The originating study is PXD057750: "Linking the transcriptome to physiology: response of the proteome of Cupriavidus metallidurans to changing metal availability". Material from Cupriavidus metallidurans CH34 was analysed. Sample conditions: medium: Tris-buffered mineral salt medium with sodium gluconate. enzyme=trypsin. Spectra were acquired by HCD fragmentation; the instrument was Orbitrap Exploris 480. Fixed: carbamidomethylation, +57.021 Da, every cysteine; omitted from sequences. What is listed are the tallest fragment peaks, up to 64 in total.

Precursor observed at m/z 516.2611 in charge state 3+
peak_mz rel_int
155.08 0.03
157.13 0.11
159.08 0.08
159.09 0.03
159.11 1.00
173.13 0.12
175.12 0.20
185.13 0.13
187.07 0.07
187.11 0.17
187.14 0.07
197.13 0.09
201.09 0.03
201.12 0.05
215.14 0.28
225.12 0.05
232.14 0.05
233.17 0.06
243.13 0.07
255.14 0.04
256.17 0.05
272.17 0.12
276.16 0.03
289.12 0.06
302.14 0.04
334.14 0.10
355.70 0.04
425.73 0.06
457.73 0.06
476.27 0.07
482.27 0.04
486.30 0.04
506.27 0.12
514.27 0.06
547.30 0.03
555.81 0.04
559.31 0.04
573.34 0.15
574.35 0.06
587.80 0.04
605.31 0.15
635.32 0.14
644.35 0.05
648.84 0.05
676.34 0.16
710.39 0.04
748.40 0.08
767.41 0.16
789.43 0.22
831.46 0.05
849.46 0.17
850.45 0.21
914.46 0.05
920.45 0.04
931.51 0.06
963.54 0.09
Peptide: SVDAFLM[Oxidation]GHSTLPR (prob. 99%)
Calculated mass: 1545.7610 Da
Matched intensity: 48%
Cleavages seen: 11 of 13
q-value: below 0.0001
Measured neutral mass: 1545.761 Da
Peak identities: a2 = 159.11; y1 = 175.12; b2 = 187.11; y2-NH3 = 255.14; y2 = 272.17; b3 = 302.14; int. DAF = 334.14; y6²⁺ = 355.70; y8-CH4SO²⁺ = 425.73; y8²⁺ = 457.73; y9-CH4SO²⁺ = 482.27; y4 = 486.30; y9²⁺ = 514.27; y10-CH4SO²⁺ = 555.81; y5 = 573.34; y10²⁺ = 587.80; y6 = 710.39; y7 = 767.41; y8-CH4SO = 850.45; y8 = 914.46; y9-CH4SO = 963.54